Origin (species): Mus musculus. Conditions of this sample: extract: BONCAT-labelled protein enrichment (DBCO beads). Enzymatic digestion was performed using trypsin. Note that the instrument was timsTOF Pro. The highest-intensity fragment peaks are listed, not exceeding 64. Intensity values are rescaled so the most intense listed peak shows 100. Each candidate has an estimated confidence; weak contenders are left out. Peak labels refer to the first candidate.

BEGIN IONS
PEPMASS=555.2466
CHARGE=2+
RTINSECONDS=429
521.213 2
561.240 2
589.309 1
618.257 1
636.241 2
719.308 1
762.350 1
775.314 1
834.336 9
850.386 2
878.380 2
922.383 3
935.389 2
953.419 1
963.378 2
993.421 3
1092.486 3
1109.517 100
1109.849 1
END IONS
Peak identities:
834.336 → b7
963.378 → b8
561.240 → b4
935.389 → a8
618.257 → b5
719.308 → b6
Proposed sequence: (fo)-RFNDGTDEK [0.25]
Precursor neutral mass: 1108.479 Da